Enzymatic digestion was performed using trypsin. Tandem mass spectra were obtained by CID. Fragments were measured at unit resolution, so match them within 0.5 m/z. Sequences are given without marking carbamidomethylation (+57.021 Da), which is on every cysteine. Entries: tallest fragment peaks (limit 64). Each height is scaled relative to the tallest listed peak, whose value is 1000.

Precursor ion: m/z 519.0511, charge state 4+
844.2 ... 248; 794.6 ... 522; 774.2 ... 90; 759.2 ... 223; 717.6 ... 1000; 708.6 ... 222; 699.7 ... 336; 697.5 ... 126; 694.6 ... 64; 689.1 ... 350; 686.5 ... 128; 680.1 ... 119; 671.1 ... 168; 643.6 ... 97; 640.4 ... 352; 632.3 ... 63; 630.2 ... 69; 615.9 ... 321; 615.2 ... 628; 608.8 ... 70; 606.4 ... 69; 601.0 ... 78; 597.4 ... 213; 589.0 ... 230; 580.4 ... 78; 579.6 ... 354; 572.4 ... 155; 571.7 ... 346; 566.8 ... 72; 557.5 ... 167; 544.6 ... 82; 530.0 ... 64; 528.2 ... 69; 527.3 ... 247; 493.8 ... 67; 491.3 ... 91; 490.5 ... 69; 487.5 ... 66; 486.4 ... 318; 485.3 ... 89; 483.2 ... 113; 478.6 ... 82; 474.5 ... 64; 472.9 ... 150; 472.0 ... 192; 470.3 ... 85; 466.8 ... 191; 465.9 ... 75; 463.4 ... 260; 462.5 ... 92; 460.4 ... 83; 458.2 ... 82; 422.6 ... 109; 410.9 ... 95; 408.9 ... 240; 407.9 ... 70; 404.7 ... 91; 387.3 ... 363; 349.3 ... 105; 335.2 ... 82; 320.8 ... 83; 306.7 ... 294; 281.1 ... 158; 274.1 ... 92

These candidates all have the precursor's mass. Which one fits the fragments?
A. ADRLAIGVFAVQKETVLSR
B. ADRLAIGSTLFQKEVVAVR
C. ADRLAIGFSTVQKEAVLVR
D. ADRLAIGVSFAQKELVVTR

The peptide is ADRLAIGFSTVQKEAVLVR (C). Compare the matched b and y ions: 14 for A, 11 for B, 29 for C and 15 for D.

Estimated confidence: almost certain
Peak labels: 274.1: y_2, 320.8: b_6++, 349.3: b_7++, 387.3: y_3, 407.9: y_7++, 472.0: y_8++, 486.4: y_4, 487.5: y_4 M+1, 527.3: b_5, 528.2: b_5 M+1, 557.5: y_5 or b_11-H2O++, 606.4: y_11-H2O++, 615.2: y_11++, 640.4: b_6, 686.5: y_6, 689.1: y_12++, 694.6: b_13++, 697.5: b_7, 717.6: y_13++, 759.2: b_14++, 774.2: y_14++, 794.6: b_15++, 844.2: b_16++